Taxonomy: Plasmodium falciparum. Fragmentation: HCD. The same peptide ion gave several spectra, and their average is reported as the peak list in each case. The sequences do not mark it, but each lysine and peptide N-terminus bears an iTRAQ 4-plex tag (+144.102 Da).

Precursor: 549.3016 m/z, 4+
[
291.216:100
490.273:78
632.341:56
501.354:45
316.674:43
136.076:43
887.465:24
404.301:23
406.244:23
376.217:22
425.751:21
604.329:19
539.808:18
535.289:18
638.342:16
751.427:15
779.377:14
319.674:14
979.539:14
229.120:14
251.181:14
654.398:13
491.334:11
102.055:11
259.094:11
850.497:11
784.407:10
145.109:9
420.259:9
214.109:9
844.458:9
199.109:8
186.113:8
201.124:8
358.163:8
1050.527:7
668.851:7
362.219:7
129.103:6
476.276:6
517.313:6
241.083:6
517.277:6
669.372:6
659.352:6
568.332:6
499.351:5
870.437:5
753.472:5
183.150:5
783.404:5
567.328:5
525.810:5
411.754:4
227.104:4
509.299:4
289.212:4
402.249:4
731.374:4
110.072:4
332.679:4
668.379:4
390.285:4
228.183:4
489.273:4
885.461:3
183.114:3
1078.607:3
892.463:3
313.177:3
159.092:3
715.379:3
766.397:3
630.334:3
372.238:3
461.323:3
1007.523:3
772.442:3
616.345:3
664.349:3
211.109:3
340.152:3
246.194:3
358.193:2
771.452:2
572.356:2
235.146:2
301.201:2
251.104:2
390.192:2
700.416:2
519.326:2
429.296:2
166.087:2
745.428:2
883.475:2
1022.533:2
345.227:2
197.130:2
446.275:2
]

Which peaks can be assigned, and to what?
102.055 (Imm-E), 110.072 (Imm-H), 145.109 (cleaved tag), 199.109 (internal-PE-28), 201.124 (internal-VE-28), 211.109 (internal-VE-18), 227.104 (internal-PE), 229.120 (internal-VE), 241.083 (internal-EE-18), 259.094 (internal-EE), 291.216 (y1), 316.674 (y4^2), 319.674 (b4^2), 340.152 (internal-EVE-18), 358.163 (internal-EVE), 372.238 (b2), 376.217 (b5^2), 406.244 (y2), 425.751 (b6^2), 490.273 (b7^2), 509.299 (b3), 517.277 (y3-18), 535.289 (y3), 539.808 (b8^2), 604.329 (b9^2), 632.341 (y4), 638.342 (b4), 664.349 (y10-17^2), 668.851 (b10^2), 745.428 (y5), 751.427 (b5), 850.497 (b6), 979.539 (b7), 1078.607 (b8)

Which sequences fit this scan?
{"VQHEIVEVEEILPEDK": "high"}

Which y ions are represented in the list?
y1, y2, y3, y4 and y5.

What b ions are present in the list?
b2, b3, b4, b5, b6, b7, b8, b9 and b10.

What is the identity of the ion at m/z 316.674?
It is y4^2 at m/z 316.674: the last 4 residues (PEDK), charge 2+.